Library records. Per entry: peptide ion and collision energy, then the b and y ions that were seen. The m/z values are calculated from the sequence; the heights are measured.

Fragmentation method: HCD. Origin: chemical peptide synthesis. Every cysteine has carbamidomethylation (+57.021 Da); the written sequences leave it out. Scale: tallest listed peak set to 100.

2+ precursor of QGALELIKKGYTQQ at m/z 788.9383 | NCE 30
147.076 , 63 [y1] / 186.087 , 33 [b2] / 257.124 , 100 [b3] / 275.135 , 23 [y2]
376.183 , 17 [y3] / 539.246 , 3 [y4] / 539.816 , 10 [y9(2+)] / 604.338 , 7 [y10(2+)]
612.335 , 17 [b6] / 651.874 , 10 [b12(2+)] / 660.880 , 17 [y11(2+)] / 696.398 , 13 [y12(2+)]
715.904 , 23 [b13(2+)] / 724.362 , 50 [y6] / 724.909 , 27 [y13(2+)] / 725.419 , 50 [b7]
852.457 , 67 [y7] / 965.541 , 50 [y8] / 981.609 , 7 [b9] / 1078.625 , 43 [y9]
1201.694 , 7 [b11] / 1207.668 , 30 [y10] / 1320.752 , 17 [y11]

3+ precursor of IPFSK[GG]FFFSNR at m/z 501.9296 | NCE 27
175.119 , 4 [y1] / 211.144 , 7 [b2] / 262.135 , 11 [y4(2+)] / 289.162 , 6 [y2]
335.669 , 6 [y5(2+)] / 358.213 , 4 [b3] / 376.194 , 56 [y3] / 417.729 , 4 [b6(2+)]
491.263 , 4 [b7(2+)] / 523.262 , 100 [y4] / 530.272 , 3 [y7(2+)] / 564.797 , 3 [b8(2+)]
573.788 , 7 [y8(2+)] / 647.322 , 16 [y9(2+)] / 670.331 , 47 [y5] / 695.849 , 88 [y10(2+)]
817.399 , 20 [y6] / 834.451 , 13 [b6] / 981.519 , 4 [b7] / 1146.569 , 8 [y8]

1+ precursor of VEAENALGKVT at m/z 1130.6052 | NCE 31
219.134 , 3 [y2] / 229.118 , 14 [b2] / 300.155 , 17 [b3] / 347.229 , 17 [y3]
404.250 , 24 [y4] / 429.198 , 12 [b4] / 517.334 , 20 [y5] / 543.241 , 15 [b5]
588.372 , 13 [y6] / 614.278 , 81 [b6] / 702.414 , 15 [y7] / 727.362 , 32 [b7]
784.384 , 15 [b8] / 831.457 , 6 [y8] / 902.494 , 14 [y9] / 912.479 , 29 [b9]
1011.547 , 100 [b10]

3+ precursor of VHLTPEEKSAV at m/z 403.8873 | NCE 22
118.086 , 21 [y1] / 189.123 , 3 [y2] / 226.137 , 4 [b4(2+)] / 237.135 , 27 [b2]
267.150 , 1 [y5(2+)] / 274.663 , 10 [b5(2+)] / 276.155 , 2 [y3] / 339.184 , 7 [b6(2+)]
350.219 , 23 [b3] / 380.198 , 60 [y7(2+)] / 403.706 , 2 [b7(2+)] / 404.250 , 64 [y4]
430.722 , 1 [y8(2+)] / 451.266 , 100 [b4] / 467.753 , 3 [b8(2+)] / 511.269 , 6 [b9(2+)]
533.293 , 58 [y5] / 546.788 , 30 [b10(2+)] / 548.319 , 4 [b5] / 662.336 , 13 [y6]
677.362 , 7 [b6] / 759.388 , 3 [y7] / 806.404 , 4 [b7]

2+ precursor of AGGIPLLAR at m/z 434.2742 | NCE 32
129.066 , 3 [b2] / 175.119 , 6 [y1] / 186.087 , 14 [b3] / 246.156 , 2 [y2]
285.192 , 15 [y5(2+)] / 299.171 , 3 [b4] / 359.240 , 5 [y3] / 472.324 , 5 [y4]
569.377 , 100 [y5] / 739.482 , 3 [y7] / 796.504 , 2 [y8]

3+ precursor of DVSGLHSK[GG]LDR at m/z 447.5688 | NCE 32
175.119 , 26 [y1] / 215.103 , 14 [b2] / 290.146 , 5 [y2] / 302.135 , 3 [b3]
403.230 , 7 [y3] / 435.233 , 60 [y6(2+)] / 491.775 , 8 [y7(2+)] / 520.286 , 13 [y8(2+)]
563.802 , 100 [y9(2+)] / 645.368 , 13 [y4] / 732.400 , 72 [y5] / 869.459 , 27 [y6]

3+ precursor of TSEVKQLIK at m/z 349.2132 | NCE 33
147.113 , 100 [y1] / 187.144 , 2 [y3(2+)] / 189.087 , 70 [b2] / 260.197 , 34 [y2]
315.221 , 5 [y5(2+)] / 318.130 , 5 [b3] / 364.755 , 10 [y6(2+)] / 373.281 , 19 [y3]
417.198 , 2 [b4] / 472.792 , 11 [y8(2+)] / 501.340 , 23 [y4] / 629.434 , 38 [y5]
673.352 , 3 [b6] / 728.503 , 21 [y6]

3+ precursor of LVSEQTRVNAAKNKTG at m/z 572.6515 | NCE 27
213.160 , 14 [b2] / 300.192 , 1 [b3] / 305.182 , 1 [y3] / 580.331 , 3 [y11(2+)]
644.360 , 4 [y12(2+)] / 708.881 , 5 [y13(2+)] / 752.397 , 100 [y14(2+)] / 801.932 , 11 [y15(2+)]

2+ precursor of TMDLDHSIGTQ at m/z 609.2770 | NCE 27
147.076 , 100 [y1] / 233.095 , 30 [b2] / 248.124 , 23 [y2] / 305.146 , 18 [y3]
348.122 , 25 [b3] / 418.230 , 2 [y4] / 461.206 , 3 [b4] / 485.719 , 3 [b9(2+)]
505.262 , 3 [y5] / 536.242 , 6 [b10(2+)] / 558.753 , 3 [y10(2+)] / 576.233 , 2 [b5]
642.321 , 8 [y6] / 713.292 , 10 [b6] / 757.348 , 13 [y7] / 800.324 , 19 [b7]
870.432 , 15 [y8] / 913.408 , 28 [b8] / 970.430 , 29 [b9] / 985.458 , 95 [y9]
1071.478 , 28 [b10] / 1116.499 , 5 [y10]